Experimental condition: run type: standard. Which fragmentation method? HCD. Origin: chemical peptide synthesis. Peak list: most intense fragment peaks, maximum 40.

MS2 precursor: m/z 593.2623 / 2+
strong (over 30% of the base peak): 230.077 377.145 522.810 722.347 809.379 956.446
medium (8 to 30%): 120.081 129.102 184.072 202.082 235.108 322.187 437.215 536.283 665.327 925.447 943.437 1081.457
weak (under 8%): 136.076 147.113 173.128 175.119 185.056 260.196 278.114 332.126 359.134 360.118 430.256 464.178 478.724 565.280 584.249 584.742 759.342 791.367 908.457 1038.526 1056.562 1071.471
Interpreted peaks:
| m/z | ion |
|---|---|
| 120.08 | imm(F) |
| 175.12 | y1 |
| 202.08 | a2 |
| 230.08 | b2 |
| 235.11 | internal-FS |
| 322.19 | y2 |
| 359.13 | b3-H2O |
| 360.12 | b3-NH3 |
| 377.15 | b3 |
| 437.22 | y3 |
| 464.18 | b4 |
| 478.72 | y8^2+ |
| 536.28 | y4 |
| 665.33 | y5 |
| 722.35 | y6 |
| 791.37 | y7-H2O |
| 809.38 | y7 |
| 956.45 | y8 |
| 1071.47 | y9 |
Proposed peptide: NDFSGEVDFR 99%
PTMs: none
Elemental formula: C51H72N14O19
Calculated mass: 1184.5098 Da
Mass error: +0.2 ppm
Intensity explained: 73%
Measured neutral mass: 1184.510 Da
Order taken from the database: none